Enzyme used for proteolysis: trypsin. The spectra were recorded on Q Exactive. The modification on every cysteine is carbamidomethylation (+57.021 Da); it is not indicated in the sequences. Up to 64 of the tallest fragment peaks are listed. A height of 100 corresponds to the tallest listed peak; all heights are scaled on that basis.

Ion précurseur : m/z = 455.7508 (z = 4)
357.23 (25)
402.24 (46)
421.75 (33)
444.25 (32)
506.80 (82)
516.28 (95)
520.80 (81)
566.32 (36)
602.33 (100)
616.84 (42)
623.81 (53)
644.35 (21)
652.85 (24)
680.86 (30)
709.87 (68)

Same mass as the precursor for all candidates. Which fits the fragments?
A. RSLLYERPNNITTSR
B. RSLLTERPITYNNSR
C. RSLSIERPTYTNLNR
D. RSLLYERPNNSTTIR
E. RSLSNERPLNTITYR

Answer C: RSLSIERPTYTNLNR. How many b and y ions match? 1 for A, 2 for B, 9 for C, 1 for D and 2 for E.

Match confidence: 0.99
Identified fragments:
* 602.33 = b10++
* 516.28 = y4+
* 520.80 = b9++
* 709.87 = b12++
* 623.81 = y10-NH3++
* 402.24 = y3+
* 421.75 = b7++
* 444.25 = b4+
* 357.23 = b3+
* 652.85 = b11++
* 644.35 = b11-NH3++